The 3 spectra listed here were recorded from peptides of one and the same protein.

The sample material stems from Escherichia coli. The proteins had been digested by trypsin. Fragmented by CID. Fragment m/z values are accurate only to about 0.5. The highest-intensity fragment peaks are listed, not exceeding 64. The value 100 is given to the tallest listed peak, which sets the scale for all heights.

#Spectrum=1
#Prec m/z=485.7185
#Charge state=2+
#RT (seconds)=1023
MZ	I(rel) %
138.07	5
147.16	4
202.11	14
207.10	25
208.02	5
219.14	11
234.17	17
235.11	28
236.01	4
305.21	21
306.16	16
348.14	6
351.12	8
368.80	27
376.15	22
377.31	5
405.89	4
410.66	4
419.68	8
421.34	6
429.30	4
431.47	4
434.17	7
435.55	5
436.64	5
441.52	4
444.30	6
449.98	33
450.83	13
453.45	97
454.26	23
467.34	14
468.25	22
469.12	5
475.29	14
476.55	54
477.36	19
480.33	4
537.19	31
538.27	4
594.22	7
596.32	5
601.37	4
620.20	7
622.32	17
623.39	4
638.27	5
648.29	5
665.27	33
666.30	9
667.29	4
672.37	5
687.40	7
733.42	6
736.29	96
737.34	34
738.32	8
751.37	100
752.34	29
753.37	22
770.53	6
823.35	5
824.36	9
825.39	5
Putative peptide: AYAQGEGM(ox)K (prob. 99%)
Fragment ions: 147.16: y1, 207.10: a2, 235.11: b2, 306.16: b3, 351.12: y3, 368.80: y7²⁺, 434.17: b4, 476.55: precursor-H2O²⁺, 480.33: y4, 537.19: y5, 538.27: y5 iso1, 620.20: b6, 648.29: y6-NH3, 665.27: y6, 666.30: y6 iso1, 736.29: y7, 737.34: y7 iso1, 824.36: b8, 825.39: b8 iso1

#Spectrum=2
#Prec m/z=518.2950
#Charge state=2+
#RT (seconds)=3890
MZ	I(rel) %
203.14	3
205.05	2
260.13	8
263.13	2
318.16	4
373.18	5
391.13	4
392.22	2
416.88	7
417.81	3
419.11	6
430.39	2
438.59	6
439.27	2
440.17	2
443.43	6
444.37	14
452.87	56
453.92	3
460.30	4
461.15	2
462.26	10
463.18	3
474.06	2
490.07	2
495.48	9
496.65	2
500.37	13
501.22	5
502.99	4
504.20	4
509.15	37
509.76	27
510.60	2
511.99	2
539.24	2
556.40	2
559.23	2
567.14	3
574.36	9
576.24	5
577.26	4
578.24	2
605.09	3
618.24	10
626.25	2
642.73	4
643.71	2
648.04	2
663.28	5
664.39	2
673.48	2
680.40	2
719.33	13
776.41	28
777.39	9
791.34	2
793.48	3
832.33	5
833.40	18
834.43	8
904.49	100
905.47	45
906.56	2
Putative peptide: KGYINSLGAL (prob. 99%)
Fragment ions: 203.14: y2, 260.13: y3, 373.18: y4, 444.37: b4-H2O or b9-NH3²⁺, 452.87: b9²⁺, 460.30: y5, 462.26: b4, 463.18: b4 iso1, 509.15: precursor-H2O²⁺, 559.23: b5-NH3, 574.36: y6, 576.24: b5, 663.28: b6, 664.39: b6 iso1, 776.41: b7, 777.39: b7 iso1, 833.40: b8, 834.43: b8 iso1, 904.49: b9, 905.47: b9 iso1

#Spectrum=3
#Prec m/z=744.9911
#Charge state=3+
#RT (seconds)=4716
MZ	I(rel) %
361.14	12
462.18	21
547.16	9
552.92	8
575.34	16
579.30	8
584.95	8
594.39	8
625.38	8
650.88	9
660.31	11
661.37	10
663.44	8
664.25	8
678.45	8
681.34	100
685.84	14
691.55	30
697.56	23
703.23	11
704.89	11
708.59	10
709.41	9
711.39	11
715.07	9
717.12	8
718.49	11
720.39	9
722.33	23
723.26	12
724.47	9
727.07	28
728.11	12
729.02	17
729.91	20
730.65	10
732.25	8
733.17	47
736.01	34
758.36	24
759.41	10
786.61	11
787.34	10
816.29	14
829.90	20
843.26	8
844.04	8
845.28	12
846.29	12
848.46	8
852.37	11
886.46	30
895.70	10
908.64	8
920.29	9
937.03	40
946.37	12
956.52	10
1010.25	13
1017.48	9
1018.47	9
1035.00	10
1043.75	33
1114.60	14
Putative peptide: DLITSDC(cam)DPYDSEFITGER (prob. 99%)
Fragment ions: 361.14: y3, 462.18: y4, 575.34: y5, 691.55: b12²⁺, 715.07: y12²⁺, 722.33: y6, 723.26: y6 iso1, 787.34: b7-H2O, 829.90: b14²⁺, 852.37: y14²⁺, 886.46: b15²⁺, 920.29: b8, 937.03: b16²⁺, 946.37: y16²⁺, 1017.48: b9

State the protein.
Isocitrate lyase (aceA, P0A9G6).

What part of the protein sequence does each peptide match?
KGYINSLGAL (63-72), DLITSDCDPYDSEFITGER (239-257), AYAQGEGMK (368-376).

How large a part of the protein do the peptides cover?
Covered residues: 38/434 (9%).